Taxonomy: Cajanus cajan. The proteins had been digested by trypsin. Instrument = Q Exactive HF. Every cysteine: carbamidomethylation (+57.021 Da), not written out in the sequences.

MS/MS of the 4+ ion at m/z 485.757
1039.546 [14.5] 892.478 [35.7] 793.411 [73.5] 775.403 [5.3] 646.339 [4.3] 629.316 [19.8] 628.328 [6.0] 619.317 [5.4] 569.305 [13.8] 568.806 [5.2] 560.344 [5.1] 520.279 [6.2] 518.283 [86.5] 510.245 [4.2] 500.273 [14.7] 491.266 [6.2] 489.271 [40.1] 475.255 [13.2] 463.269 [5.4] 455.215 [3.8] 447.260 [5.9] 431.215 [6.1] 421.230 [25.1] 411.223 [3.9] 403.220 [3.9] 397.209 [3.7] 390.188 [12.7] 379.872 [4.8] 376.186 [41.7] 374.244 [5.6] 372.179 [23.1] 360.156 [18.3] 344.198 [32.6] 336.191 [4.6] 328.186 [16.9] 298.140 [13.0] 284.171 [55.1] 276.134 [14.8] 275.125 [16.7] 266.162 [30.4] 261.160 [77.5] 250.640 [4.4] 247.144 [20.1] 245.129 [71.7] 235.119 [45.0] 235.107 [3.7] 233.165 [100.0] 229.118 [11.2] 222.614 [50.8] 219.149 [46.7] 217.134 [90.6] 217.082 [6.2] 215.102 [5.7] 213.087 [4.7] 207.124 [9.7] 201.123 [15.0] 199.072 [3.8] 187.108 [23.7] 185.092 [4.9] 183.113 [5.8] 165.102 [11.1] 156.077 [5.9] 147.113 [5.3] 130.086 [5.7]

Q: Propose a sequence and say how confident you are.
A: {"IFLDVTDPFVFQPHHK": "99%"}

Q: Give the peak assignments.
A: y1-NH3 = 130.086 | y1 = 147.113 | int VT-H2O = 183.113 | int DP-CO = 185.092 | int DV-CO = 187.108 | int TD-H2O = 199.072 | int VT = 201.123 | int PH-CO = 207.124 | int DP = 213.087 | int DV = 215.102 | int TD = 217.082 | int PF-CO = 217.134 | int FV-CO = 219.149 | int LD = 229.118 | a2 = 233.165 | int PH = 235.119 | int PF = 245.129 | int FV = 247.144 | b2 = 261.160 | y2-H2O = 266.162 | int HH = 275.125 | int FQ = 276.134 | y2 = 284.171 | int LDV = 328.186 | int PFV = 344.198 | int DPF = 360.156 | int PHH = 372.179 | b3 = 374.244 | int FLD = 376.186 | y6^2 = 397.209 | y3-H2O = 403.220 | y3 = 421.230 | int FLDV = 475.255 | b4 = 489.271 | int PFVF = 491.266 | y4-H2O = 500.273 | int FQPH = 510.245 | y4 = 518.283 | y8^2 = 520.279 | y9^2 = 568.806 | y5-NH3 = 629.316 | y5 = 646.339 | y6 = 793.411 | y7 = 892.478 | y8 = 1039.546

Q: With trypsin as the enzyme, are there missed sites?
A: Count: 0.

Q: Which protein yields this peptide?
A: Glycerol-3-phosphate acyltransferase, chloroplastic (KK1_012724, A0A151TH93), residues 74 to 89.

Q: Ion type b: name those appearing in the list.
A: b2, b3 and b4.

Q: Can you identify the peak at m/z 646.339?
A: For m/z 646.339, the assignment is y5: the last 5 residues (QPHHK), charge 1+.